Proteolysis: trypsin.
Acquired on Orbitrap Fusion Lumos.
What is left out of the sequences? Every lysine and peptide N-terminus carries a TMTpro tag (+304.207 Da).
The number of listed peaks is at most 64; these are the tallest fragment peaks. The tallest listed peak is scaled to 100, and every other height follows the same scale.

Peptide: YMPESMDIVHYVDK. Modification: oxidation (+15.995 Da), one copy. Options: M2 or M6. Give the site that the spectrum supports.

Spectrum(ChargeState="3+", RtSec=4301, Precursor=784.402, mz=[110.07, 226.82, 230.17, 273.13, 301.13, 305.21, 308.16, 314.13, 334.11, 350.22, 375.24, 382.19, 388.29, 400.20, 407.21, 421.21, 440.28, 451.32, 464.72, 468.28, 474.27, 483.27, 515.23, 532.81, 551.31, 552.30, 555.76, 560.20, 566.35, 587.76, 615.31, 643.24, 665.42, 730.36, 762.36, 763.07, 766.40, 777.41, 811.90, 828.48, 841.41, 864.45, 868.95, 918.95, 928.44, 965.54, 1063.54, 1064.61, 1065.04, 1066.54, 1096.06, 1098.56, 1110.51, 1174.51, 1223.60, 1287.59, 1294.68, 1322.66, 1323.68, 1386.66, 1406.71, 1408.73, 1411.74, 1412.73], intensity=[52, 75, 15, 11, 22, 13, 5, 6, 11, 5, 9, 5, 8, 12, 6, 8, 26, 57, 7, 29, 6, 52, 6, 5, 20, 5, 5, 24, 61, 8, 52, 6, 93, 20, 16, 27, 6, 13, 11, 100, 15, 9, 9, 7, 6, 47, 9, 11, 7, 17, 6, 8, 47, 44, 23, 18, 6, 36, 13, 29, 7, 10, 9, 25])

The modification is located at M2, i.e. YM(ox)PESMDIVHYVDK. b2 at 615.31, b4 at 841.41 and y12²⁺ at 868.95 will fit M2 but will not fit M6.

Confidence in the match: 99%
Peak annotations:
110.07  imm H
273.13  internal-HY-CO
301.13  internal-HY
305.21  whole tag
314.13  internal-PES
334.11  internal-SMD
350.22  internal-IVH
400.20  internal-VHY
440.28  a1
451.32  y1
468.28  b1
474.27  y5-H2O²⁺
483.27  y5²⁺
515.23  internal-HYVD
532.81  y6²⁺
551.31  b2-CH4SO
560.20  internal-PESMD
566.35  y2
615.31  b2
665.42  y3
762.36  b10²⁺
763.07  prec-CH4SO³⁺
777.41  b4-CH4SO
828.48  y4
841.41  b4
864.45  b5-CH4SO
868.95  y12²⁺
928.44  b5
965.54  y5
1064.61  y6
1110.51  b7-CH4SO
1174.51  b7
1223.60  b8-CH4SO
1287.59  b8
1322.66  b9-CH4SO
1386.66  b9